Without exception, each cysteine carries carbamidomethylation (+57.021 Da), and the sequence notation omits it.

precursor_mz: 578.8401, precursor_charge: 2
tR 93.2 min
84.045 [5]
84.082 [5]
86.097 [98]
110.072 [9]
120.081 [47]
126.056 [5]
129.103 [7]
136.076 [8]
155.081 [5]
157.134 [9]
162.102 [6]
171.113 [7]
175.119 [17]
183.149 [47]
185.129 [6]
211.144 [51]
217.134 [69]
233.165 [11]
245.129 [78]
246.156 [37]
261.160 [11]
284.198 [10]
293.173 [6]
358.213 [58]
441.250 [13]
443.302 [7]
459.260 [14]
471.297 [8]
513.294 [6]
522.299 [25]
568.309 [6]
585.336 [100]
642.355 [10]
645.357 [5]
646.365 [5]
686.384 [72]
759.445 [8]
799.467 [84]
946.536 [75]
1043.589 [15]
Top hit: LPFLTPLEAR
ID confidence: firm, 99%
Error: +0.4 ppm | Explained intensity: 89% | Bonds covered: 7 of 9 | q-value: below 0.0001 | Source protein: Transcriptional regulator, RpiR family (Pden_0250, A1AYM0) | Species: Paracoccus denitrificans | Precursor neutral mass: 1155.666 Da
Assigned peaks: imm. E-H2O at 84.045, imm. L/I at 86.097, imm. F at 120.081, y1 at 175.119, a2 at 183.149, b2 at 211.144, int(PF-CO) at 217.134, int(FL-CO) at 233.165, int(PF) at 245.129, y2 at 246.156, int(FL) at 261.160, y5^2 at 293.173, b3 at 358.213, a4 at 443.302, int(PFLT) at 459.260, b4 at 471.297, y9-H2O^2 at 513.294, y9^2 at 522.299, y5-NH3 at 568.309, y5 at 585.336, y6 at 686.384, y7 at 799.467, y8 at 946.536, y9 at 1043.589

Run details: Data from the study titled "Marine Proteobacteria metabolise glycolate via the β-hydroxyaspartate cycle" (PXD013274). The sample analysed here came from Paracoccus denitrificans PD1222. Recorded for this sample: strain: PD1222; material: cells; time: mid-exponential phase; extract: SDS lysate, tryptic peptides (SP3). The digestion used trypsin. MS/MS acquired on Q Exactive.